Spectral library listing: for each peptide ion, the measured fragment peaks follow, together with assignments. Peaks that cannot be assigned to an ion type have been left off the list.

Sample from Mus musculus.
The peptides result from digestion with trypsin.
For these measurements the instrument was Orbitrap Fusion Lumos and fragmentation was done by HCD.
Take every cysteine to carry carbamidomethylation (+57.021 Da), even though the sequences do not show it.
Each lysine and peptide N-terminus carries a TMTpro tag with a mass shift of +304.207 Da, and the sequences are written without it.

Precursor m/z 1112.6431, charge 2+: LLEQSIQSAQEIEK
<pre>
305.22 (353) [intact tag]
390.30 (242) [a1]
418.30 (999) [b1]
451.32 (741) [y1]
531.38 (582) [b2]
580.36 (611) [y2]
660.43 (680) [b3]
693.45 (246) [y3]
788.49 (480) [b4]
857.51 (305) [b5-H2O]
875.52 (708) [b5]
970.58 (457) [b6-H2O]
1021.58 (292) [y6]
1108.61 (390) [y7]
1116.66 (350) [b7]
1236.67 (253) [y8]
</pre>
Confidence: almost certain

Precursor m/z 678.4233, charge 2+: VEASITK
<pre>
305.21 (635) [intact tag]
376.29 (479) [a1]
404.28 (999) [b1]
451.32 (820) [y1]
533.33 (604) [b2]
552.37 (965) [y2]
604.36 (395) [b3]
665.45 (303) [y3]
673.38 (111) [b4-H2O]
691.40 (679) [b4]
752.48 (381) [y4]
776.49 (139) [a5]
786.47 (255) [b5-H2O]
804.48 (532) [b5]
823.52 (407) [y5]
905.53 (303) [b6]
952.56 (601) [y6]
</pre>
Confidence: almost certain

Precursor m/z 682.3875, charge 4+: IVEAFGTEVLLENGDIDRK
<pre>
102.06 (80) [imm E]
120.08 (538) [imm F]
231.10 (66) [internal-TE]
304.21 (93) [y2++]
390.30 (56) [a1]
418.27 (141) [y4++]
418.30 (221) [b1]
451.32 (60) [y1]
517.37 (191) [b2]
561.32 (263) [y7++]
607.42 (54) [y2]
616.84 (88) [y8-H2O++]
625.84 (485) [y8++]
646.41 (539) [b3]
699.44 (54) [b4-H2O]
717.45 (999) [b4]
738.92 (692) [y10++]
788.46 (356) [y11++]
852.98 (146) [y12++]
864.52 (280) [b5]
921.54 (189) [b6]
923.01 (62) [y14-H2O++]
932.01 (105) [y14++]
1004.58 (91) [b7-H2O]
1022.58 (54) [b7]
1151.63 (133) [b8]
</pre>
Confidence: almost certain